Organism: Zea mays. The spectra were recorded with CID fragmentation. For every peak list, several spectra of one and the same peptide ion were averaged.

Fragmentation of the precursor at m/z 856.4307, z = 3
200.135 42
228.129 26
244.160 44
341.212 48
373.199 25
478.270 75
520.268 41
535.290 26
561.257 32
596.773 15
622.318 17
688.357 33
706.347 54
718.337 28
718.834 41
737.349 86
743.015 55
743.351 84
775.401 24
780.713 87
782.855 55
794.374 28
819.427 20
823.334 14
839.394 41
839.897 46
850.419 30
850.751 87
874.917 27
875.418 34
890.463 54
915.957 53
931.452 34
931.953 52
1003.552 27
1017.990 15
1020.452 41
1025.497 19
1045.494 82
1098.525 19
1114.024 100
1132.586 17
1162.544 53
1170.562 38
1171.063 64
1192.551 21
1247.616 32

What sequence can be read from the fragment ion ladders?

Precursor record: m/z 856.4307 | charge 3+ | neutral mass 2566.270 Da.

Reading from the C-terminal end, the y series starts at water plus a proton (19.018):
y2 244.160: +225.142 = a gap consistent with K + P
y3 373.199: +129.039 = E
y4 520.268: +147.069 = F
y5 706.347: +186.079 = W
y6 819.427: +113.080 = L/I
y7 890.463: +71.036 = A
y8 1003.552: +113.089 = L/I
y9 1132.586: +129.034 = E
y10 1247.616: +115.030 = D
Step from the last y ion to MH+: 1319.66 = an unassigned stretch

b series from the N-terminal end, starting value H+ (1.007):
b2 228.129: +227.122 = a gap consistent with A + R, or L/I + N, or Q + V
b3 341.212: +113.083 = L/I
b4 478.270: +137.058 = H
b5 535.290: +57.020 = G
b6 622.318: +87.028 = S
b7 737.349: +115.031 = D
b8 794.374: +57.025 = G
b10 1020.452: +226.078 = a gap consistent with E + P
b12 1192.551: +172.099 = a gap consistent with A + T

Across the two ladders, b 1192.551 to the complement of y 1247.616: 128.12 = K

These steps get as far as <227.122>LHGSDG<226.078><172.099>KDELALWFE<225.142>, leaving the gaps open. L = Leu or Ile.

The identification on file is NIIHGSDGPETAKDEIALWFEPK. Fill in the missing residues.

227.122 = NI (calculated 227.127)
226.078 = PE (calculated 226.095)
172.099 = TA (calculated 172.085)
225.142 = PK (calculated 225.148)
Whole peptide: calculated 2566.270 Da, measured 2566.270.

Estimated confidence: 99%
Identified fragments: [(244.16, "y2"), (373.20, "y3"), (520.27, "y4"), (706.35, "y5"), (819.43, "y6"), (890.46, "y7"), (1003.55, "y8"), (1132.59, "y9"), (1247.62, "y10"), (688.36, "y11++"), (915.96, "y16++"), (1045.49, "y19++"), (1114.02, "y20++"), (743.02, "y20+++"), (1170.56, "y21++"), (780.71, "y21+++"), (228.13, "b2"), (341.21, "b3"), (478.27, "b4"), (535.29, "b5"), (622.32, "b6"), (737.35, "b7"), (794.37, "b8"), (1020.45, "b10"), (561.26, "b11++"), (1192.55, "b12"), (596.77, "b12++"), (718.34, "b14++"), (782.86, "b15++"), (839.39, "b16++"), (874.92, "b17++"), (931.45, "b18++"), (1162.54, "b21++"), (200.14, "a2"), (850.42, "p-H2O+++"), (850.75, "p-NH3+++"), (718.83, "b14++ iso1"), (743.35, "y20+++ iso1"), (839.90, "b16++ iso1"), (875.42, "b17++ iso1"), (931.95, "b18++ iso1"), (1171.06, "y21++ iso1")]